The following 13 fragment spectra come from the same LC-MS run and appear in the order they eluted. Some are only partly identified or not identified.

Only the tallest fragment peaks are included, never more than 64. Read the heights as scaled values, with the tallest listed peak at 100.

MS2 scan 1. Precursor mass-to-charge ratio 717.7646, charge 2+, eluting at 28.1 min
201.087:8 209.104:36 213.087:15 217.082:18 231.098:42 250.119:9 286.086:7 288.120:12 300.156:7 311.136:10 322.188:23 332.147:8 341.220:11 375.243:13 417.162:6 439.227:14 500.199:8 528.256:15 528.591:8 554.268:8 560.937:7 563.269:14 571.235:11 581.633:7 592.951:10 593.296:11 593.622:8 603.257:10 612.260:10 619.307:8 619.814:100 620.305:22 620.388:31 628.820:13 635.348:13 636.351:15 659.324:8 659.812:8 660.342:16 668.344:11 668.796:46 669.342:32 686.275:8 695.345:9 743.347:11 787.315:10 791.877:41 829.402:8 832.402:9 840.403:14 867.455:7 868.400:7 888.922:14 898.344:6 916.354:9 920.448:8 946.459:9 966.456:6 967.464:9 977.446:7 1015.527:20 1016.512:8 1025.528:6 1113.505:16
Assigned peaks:
ion	m/z
b_2	217.082
b_3	288.120
b_4	417.162
y_2-18	231.098
y_3-18	332.147
b_6-98	571.235
b_7-98	686.275
b_8-98	787.315
b_9-98	916.354
Top candidate: TDAEAT[Phospho]DTEATET - unlikely; else TDAEATDTEAT[Phospho]ET - unlikely; else TDAEATDT[Phospho]EATET - unlikely; else TDAEATDTEATET[Phospho] - unlikely
Positional isomers that this scan does not fully resolve.

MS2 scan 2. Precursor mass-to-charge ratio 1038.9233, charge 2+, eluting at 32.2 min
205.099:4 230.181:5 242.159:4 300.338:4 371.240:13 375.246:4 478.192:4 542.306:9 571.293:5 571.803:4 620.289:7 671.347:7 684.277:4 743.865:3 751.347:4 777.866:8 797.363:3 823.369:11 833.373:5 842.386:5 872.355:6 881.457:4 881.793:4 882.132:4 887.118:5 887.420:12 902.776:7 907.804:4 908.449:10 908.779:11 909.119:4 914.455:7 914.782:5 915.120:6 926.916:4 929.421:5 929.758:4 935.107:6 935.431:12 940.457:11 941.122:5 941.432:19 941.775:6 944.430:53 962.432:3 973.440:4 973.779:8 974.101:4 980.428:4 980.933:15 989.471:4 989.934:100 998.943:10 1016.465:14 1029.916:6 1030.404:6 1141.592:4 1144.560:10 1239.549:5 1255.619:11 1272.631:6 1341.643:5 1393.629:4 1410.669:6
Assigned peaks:
ion	m/z
y_3	371.240
y_5	542.306
y_6	671.347
y_8	887.420
y_9	1016.465
y_10	1144.560
y_15^2	872.355
b_2	205.099
b_5	478.192
y_12-98	1341.643
y_15-98^2	823.369
prec-98^2	989.934
prec-18^2	1029.916
prec-17^2	1030.404
Top candidate: GFEGSC[Carbamidomethyl]S[Phospho]QKESEEGNPVR - confident
Mods: carbamidomethylation on C6 and phosphorylation on S7
Explained intensity: 37%
Bonds covered: 9 of 17

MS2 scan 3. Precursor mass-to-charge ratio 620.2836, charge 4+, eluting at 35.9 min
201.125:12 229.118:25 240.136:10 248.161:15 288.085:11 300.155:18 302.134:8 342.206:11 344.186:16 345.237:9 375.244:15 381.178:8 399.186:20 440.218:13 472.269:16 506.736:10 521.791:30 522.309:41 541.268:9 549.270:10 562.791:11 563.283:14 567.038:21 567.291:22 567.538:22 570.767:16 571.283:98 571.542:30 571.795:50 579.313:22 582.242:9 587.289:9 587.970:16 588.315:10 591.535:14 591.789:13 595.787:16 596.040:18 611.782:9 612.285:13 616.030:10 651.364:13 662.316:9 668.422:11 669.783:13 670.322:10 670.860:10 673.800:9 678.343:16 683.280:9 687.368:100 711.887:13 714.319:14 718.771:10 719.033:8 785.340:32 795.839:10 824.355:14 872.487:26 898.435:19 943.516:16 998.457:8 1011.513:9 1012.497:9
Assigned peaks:
ion	m/z
y_2	248.161
y_6	687.368
y_6^2	344.186
y_8	872.487
y_9	943.516
y_9^2	472.269
y_10^2	521.791
y_11^2	579.313
b_11^2	718.771
b_2-18	240.136
b_6-17	714.319
b_11-98^2	669.783
prec-98^4	595.787
prec-17^4	616.030
internal-PNEV	440.218
prec-98^4 13C	596.040
Top candidate: KESKEEET[Phospho]S[Phospho]IDVAGKPNEVTK - unlikely; else KES[Phospho]KEEETS[Phospho]IDVAGKPNEVTK - unlikely; else KES[Phospho]KEEET[Phospho]SIDVAGKPNEVTK - unlikely
Positional isomers that this scan does not fully resolve.

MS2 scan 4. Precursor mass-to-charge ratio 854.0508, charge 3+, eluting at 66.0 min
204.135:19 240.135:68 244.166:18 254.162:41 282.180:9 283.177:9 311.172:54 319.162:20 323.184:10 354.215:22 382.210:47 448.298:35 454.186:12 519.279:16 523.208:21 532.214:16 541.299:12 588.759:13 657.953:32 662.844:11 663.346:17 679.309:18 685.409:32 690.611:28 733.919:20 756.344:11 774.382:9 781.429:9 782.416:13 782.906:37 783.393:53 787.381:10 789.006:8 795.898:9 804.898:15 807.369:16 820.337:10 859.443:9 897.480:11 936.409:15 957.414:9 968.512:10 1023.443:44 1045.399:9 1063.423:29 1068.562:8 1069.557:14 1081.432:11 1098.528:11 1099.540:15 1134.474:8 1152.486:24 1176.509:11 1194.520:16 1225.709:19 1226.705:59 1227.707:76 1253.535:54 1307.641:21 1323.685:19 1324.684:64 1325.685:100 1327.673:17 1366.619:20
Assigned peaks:
ion	m/z
y_2	204.135
y_3	319.162
y_5	519.279
y_6	679.309
y_7	807.369
y_8	936.409
y_9	1023.443
y_10	1152.486
y_11	1253.535
y_12	1366.619
b_2	254.162
b_7	820.337
b_8^2	454.186
b_10	1081.432
b_11	1194.520
y_10-18	1134.474
b_3-98	323.184
b_10-18	1063.423
b_10-18^2	532.214
b_11-18	1176.509
b_11-18^2	588.759
Top candidate: RPS[Phospho]PSSQSSSLLTESEQC[Carbamidomethyl]SLDGK - likely; else RPSPS[Phospho]SQSSSLLTESEQC[Carbamidomethyl]SLDGK - unlikely; else RPSPSS[Phospho]QSSSLLTESEQC[Carbamidomethyl]SLDGK - unlikely
Positional isomers that this scan does not fully resolve.

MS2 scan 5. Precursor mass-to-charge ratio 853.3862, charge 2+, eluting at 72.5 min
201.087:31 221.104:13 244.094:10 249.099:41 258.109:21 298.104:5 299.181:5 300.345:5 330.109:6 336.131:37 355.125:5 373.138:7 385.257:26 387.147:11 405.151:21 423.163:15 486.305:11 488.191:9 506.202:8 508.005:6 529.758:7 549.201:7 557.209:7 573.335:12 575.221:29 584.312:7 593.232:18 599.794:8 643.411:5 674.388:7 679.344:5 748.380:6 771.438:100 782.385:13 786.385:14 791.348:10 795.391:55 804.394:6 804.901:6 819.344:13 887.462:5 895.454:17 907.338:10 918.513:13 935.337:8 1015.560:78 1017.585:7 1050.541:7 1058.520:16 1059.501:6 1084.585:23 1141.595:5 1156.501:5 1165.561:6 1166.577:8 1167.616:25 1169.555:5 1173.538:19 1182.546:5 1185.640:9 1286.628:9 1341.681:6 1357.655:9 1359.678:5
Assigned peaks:
ion	m/z
y_3	385.257
y_4	486.305
y_5	573.335
y_6	674.388
y_7	771.438
y_8	918.513
y_9	1015.560
b_2	249.099
b_3	336.131
b_4	423.163
b_8	935.337
y_10-98	1084.585
y_11-98	1185.640
b_4-18	405.151
b_5-18	506.202
b_6-98	593.232
a_2	221.104
a_8	907.338
prec-98^2	804.394
prec-98^2 13C	804.901
Top candidate: [Gln->pyro-Glu]-QHSSTS[Phospho]PFPTSTPLR - probable
Mods: cyclisation to pyroglutamate on the N-terminus and phosphorylation on S6
Explained intensity: 49%
Bonds covered: 10 of 14

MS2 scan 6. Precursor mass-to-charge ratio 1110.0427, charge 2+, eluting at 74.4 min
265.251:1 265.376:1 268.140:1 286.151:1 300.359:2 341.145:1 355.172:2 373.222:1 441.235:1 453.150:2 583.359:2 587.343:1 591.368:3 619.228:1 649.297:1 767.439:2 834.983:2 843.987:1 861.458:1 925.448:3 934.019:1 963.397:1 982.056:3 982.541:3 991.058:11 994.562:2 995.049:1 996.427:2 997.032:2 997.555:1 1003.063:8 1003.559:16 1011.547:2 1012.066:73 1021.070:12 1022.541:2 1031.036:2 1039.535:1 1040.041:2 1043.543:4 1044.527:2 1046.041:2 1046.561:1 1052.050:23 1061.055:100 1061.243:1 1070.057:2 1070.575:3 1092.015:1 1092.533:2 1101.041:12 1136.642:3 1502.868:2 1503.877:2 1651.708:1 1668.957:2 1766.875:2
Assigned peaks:
ion	m/z
y_3	373.222
y_5	583.359
y_7	767.439
y_11	1136.642
y_14	1502.868
b_2	286.151
b_3	453.150
y_16-98	1668.957
y_16-98^2	834.983
b_2-18	268.140
b_3-98	355.172
b_5-98	619.228
prec-98^2	1061.055
prec-18^2	1101.041
y_14 13C	1503.877
Top candidate: ERS[Phospho]PS[Phospho]PLRGNVVPSPLPTR - probable
Mods: phosphorylation on S3 and phosphorylation on S5
Explained intensity: 39%
Bonds covered: 7 of 18

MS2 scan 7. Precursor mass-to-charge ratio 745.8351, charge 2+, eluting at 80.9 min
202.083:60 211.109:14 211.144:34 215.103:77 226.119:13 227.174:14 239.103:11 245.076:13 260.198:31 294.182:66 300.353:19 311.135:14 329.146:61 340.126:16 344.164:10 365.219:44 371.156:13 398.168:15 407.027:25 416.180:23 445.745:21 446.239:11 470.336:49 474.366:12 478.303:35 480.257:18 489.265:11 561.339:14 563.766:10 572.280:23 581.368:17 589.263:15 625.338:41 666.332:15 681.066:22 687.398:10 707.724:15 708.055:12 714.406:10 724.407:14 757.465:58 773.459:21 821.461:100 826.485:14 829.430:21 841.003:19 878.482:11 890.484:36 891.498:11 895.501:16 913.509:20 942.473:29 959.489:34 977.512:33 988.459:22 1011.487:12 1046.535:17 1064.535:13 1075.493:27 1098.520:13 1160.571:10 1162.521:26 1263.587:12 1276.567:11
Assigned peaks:
ion	m/z
y_2	294.182
y_3	365.219
y_4	478.303
y_5	625.338
y_6	724.407
y_7	821.461
y_8	988.459
y_9	1075.493
y_10	1162.521
y_11	1276.567
b_2	215.103
b_3	329.146
b_4	416.180
y_5-64	561.339
y_7-64	757.465
y_8-98	890.484
y_8-98^2	445.745
y_9-98	977.512
y_9-64	1011.487
y_9-98^2	489.265
y_10-64	1098.520
b_3-18	311.135
b_4-18	398.168
internal-NS	202.083
internal-PVM[Oxidation]	344.164
Top candidate: DVNSSS[Phospho]PVM[Oxidation]LAFK - confident
Mods: phosphorylation on S6 and oxidation on M9
Explained intensity: 55%
Bonds covered: 10 of 12

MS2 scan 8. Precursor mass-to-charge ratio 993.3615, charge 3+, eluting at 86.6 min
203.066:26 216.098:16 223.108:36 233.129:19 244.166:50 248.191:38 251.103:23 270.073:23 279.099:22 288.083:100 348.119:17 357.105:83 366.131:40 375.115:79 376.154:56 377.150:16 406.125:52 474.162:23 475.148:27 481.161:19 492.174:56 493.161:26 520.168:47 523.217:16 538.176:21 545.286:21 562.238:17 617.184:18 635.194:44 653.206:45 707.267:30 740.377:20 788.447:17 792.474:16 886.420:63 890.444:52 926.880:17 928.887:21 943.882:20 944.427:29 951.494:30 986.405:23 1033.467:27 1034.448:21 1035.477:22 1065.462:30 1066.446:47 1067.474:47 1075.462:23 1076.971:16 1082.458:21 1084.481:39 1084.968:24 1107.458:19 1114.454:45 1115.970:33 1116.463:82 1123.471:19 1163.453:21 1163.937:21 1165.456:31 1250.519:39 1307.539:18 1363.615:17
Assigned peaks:
ion	m/z
y_2	244.166
y_4	562.238
y_7	886.420
b_3	288.083
b_4	375.115
b_5	538.176
b_6	653.206
y_7-98	788.447
y_15-98^2	926.880
y_18-98^2	1114.454
b_3-18	270.073
b_4-18	357.105
b_5-18	520.168
b_6-18	635.194
internal-DSY-18	348.119
internal-DSY	366.131
internal-YDP	376.154
internal-EEM[Oxidation]	406.125
internal-DSYD	481.161
internal-PYDF	523.217
Top candidate: DGDSYDPYDFS[Phospho]DTEEEM[Oxidation]PQVHT[Phospho]PK - possible; else DGDSYDPYDFSDT[Phospho]EEEM[Oxidation]PQVHT[Phospho]PK - unlikely
Positional isomers that this scan does not fully resolve.

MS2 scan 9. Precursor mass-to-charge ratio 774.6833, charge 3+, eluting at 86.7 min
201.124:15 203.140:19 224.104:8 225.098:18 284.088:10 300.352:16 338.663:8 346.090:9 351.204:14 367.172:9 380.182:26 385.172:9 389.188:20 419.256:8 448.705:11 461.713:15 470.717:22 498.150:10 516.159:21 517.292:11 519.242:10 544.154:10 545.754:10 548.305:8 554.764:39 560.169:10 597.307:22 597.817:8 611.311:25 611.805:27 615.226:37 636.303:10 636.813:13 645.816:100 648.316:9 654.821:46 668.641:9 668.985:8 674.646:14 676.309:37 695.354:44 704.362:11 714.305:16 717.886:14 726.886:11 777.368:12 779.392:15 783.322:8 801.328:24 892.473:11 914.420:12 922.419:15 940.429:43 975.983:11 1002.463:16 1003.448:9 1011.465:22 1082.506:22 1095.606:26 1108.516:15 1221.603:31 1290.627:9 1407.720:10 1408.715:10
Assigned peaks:
ion	m/z
y_2	203.140
b_2	225.098
b_7	676.309
b_7^2	338.663
b_8	777.368
b_8^2	389.188
b_9	940.429
b_9^2	470.717
b_10^2	519.242
b_11	1108.516
b_11^2	554.764
b_12	1221.603
b_12^2	611.311
b_13^2	654.821
b_14	1407.720
b_14^2	704.362
y_10-98	1003.448
b_8-18^2	380.182
b_9-18	922.419
b_9-18^2	461.713
b_11-18^2	545.754
b_13-18	1290.627
b_13-18^2	645.816
b_14-18^2	695.354
b_20-98^2	1011.465
internal-IS	201.124
internal-DDD	346.090
b_14 13C	1408.715
Top candidate: HSASVGHTYPAISVVS[Phospho]TDDDLA - likely; else HSASVGHTYPAISVVST[Phospho]DDDLA - unlikely; else HSASVGHTYPAIS[Phospho]VVSTDDDLA - unlikely
Positional isomers that this scan does not fully resolve.

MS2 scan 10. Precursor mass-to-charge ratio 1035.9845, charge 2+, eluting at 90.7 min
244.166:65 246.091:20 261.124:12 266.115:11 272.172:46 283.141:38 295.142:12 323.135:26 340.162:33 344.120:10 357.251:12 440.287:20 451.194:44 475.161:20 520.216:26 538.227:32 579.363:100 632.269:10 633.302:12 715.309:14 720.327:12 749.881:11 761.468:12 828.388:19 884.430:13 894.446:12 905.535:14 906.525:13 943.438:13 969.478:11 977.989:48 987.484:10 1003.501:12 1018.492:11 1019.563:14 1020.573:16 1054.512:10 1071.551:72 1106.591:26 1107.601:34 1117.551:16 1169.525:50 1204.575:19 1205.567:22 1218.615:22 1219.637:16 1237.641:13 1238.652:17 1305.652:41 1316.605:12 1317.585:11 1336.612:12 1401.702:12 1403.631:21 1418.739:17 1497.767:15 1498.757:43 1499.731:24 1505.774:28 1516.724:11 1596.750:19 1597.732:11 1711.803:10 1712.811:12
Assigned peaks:
ion	m/z
y_2	244.166
y_3	357.251
y_7	943.438
y_9	1169.525
y_10	1316.605
y_11	1403.631
y_12	1516.724
b_3	283.141
b_4	340.162
y_4-98	440.287
y_9-98	1071.551
y_10-98	1218.615
y_11-98	1305.652
y_12-98	1418.739
y_13-98	1505.774
y_16-98^2	894.446
b_3-17	266.115
b_4-17	323.135
b_5-17	451.194
b_6-17	538.227
b_9-18	884.430
internal-QT[Phospho]LP	520.216
internal-PENYQ	632.269
Top candidate: QGPGQSLSFPENYQT[Phospho]LPK - confident
Mods: phosphorylation on T15
Explained intensity: 44%
Bonds covered: 9 of 17

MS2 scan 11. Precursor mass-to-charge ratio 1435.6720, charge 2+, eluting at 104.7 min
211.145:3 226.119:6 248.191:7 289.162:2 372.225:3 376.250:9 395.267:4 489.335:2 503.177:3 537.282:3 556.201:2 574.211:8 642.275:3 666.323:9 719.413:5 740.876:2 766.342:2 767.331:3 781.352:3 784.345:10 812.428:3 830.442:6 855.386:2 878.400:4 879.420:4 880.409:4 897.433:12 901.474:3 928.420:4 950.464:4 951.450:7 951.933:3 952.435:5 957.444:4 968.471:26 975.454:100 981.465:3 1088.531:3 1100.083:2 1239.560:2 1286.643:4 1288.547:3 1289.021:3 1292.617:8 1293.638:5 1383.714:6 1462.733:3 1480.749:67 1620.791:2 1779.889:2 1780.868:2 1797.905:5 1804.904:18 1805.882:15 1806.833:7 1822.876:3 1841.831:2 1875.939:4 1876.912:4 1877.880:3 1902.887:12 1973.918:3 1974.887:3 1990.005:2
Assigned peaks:
ion	m/z
y_3	289.162
y_5	537.282
y_6	666.323
y_7	781.352
y_8	878.400
y_9	975.454
y_10	1088.531
y_12	1286.643
y_14	1480.749
y_14^2	740.876
y_18	1902.887
y_18^2	951.933
y_19	1973.918
b_6	574.211
b_8	784.345
b_9	897.433
b_10	968.471
y_9-18	957.444
y_14-18	1462.733
y_16-98	1620.791
y_18-98	1804.904
y_19-98	1875.939
y_22-98^2	1100.083
b_6-18	556.201
b_8-18	766.342
b_8-17	767.331
b_9-18	879.420
b_9-17	880.409
b_10-18	950.464
b_10-17	951.450
b_14-98	1292.617
b_19-98	1797.905
b_19-18	1877.880
internal-PI	211.145
internal-PILA	395.267
y_18^2 13C	952.435
Top candidate: AGSNEDPILAPSGT[Phospho]PPPTIPPDETFGGR - likely; else AGSNEDPILAPS[Phospho]GTPPPTIPPDETFGGR - unlikely
Positional isomers that this scan does not fully resolve.

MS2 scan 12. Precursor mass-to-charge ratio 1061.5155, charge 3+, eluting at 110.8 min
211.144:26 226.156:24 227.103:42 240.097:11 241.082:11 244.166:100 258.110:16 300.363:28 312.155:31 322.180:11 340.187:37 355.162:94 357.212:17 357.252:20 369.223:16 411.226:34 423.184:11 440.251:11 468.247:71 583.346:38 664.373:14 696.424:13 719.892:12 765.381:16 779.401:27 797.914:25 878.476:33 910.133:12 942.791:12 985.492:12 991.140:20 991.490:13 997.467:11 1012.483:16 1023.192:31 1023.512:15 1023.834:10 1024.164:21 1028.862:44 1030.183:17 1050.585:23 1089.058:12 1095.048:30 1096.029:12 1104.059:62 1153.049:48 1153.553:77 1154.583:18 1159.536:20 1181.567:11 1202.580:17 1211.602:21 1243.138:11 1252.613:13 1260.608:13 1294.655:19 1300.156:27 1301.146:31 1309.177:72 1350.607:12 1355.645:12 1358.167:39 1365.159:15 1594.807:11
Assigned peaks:
ion	m/z
y_2	244.166
y_3	357.252
y_5	583.346
y_6	696.424
y_9	1050.585
y_12^2	719.892
y_20^2	1153.049
y_21^2	1202.580
y_24^2	1358.167
b_2	211.144
b_3	340.187
b_4	468.247
b_6	664.373
b_7	779.401
b_8	878.476
y_2-18	226.156
y_14-98^2	797.914
y_20-98^2	1104.059
y_24-98^2	1309.177
b_3-18	322.180
b_24-98^2	1300.156
a_4	440.251
prec-98^3	1028.862
internal-PE	227.103
internal-EQ-18	240.097
internal-EQ	258.110
internal-PVD	312.155
internal-PEQ	355.162
internal-PVDV	411.226
y_20^2 13C	1153.553
Top candidate: LPEQPVDVPSEIADSS[Phospho]MTRPQELPELPK - possible; else LPEQPVDVPSEIADS[Phospho]SMTRPQELPELPK - possible
Positional isomers that this scan does not fully resolve.

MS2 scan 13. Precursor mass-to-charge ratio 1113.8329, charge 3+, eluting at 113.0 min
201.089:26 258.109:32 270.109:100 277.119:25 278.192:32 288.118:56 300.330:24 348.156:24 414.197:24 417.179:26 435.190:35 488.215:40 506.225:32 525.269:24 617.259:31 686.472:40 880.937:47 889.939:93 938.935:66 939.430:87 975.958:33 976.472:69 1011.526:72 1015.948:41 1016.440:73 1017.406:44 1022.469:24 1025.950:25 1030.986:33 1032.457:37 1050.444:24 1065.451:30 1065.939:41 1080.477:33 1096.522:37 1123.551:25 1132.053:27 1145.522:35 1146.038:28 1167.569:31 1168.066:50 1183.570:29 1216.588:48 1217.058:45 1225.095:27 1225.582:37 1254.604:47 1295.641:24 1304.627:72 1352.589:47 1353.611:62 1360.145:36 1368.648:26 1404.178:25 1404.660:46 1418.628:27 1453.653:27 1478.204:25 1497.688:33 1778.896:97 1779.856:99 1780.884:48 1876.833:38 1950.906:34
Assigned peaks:
ion	m/z
y_7	1022.469
y_11	1352.589
y_16	1876.833
y_16^2	938.935
y_20^2	1145.522
b_3	288.118
b_4	435.190
b_5	506.225
b_11	1050.444
y_8-98	1011.526
y_10-98	1183.570
y_11-98	1254.604
y_13-98	1497.688
y_16-98	1778.896
y_16-98^2	889.939
y_18-98	1950.906
y_18-98^2	975.958
y_18-18^2	1015.948
y_18-17^2	1016.440
y_19-17^2	1080.477
y_20-98^2	1096.522
y_21-98^2	1132.053
y_22-98^2	1167.569
y_23-98^2	1225.095
y_26-98^2	1368.648
y_27-98^2	1404.178
b_3-18	270.109
b_4-18	417.179
b_5-18	488.215
b_6-18	617.259
internal-AE	201.089
internal-ADA	258.109
internal-EF	277.119
internal-EFA	348.156
internal-LQGD	414.197
internal-PALQD	525.269
y_16^2 13C	939.430
y_22-98^2 13C	1168.066
Top candidate: GTEFAESADAALQGDPALQDAGDSS[Phospho]RKEYFI - likely; else GTEFAESADAALQGDPALQDAGDS[Phospho]SRKEYFI - unlikely
Positional isomers that this scan does not fully resolve.

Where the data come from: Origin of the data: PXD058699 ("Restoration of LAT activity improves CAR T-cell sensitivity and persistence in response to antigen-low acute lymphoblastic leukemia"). The biological source of the sample is Homo sapiens. The study asks why CD22BBz CAR T-cells respond poorly to antigen-low leukemia, using SILAC phosphoproteomics. CD22BBz CAR Jurkat cells were co-incubated for 15 minutes with NALM6 cells expressing wild-type or low CD22. Heavy and light CAR-Jurkat cells were mixed per replicate, with label-flip in two of four replicates. Experimental condition: strain: Jurkat (CD22BBz CAR clone) co-incubated with NALM6; material: cells; time: 15 min co-incubation; extract: phosphopeptides (TiO2 and Fe-NTA enrichment); fraction: high pH fraction 6. Proteolysis: trypsin. Tandem mass spectra were obtained on Q Exactive HF-X by means of HCD fragmentation.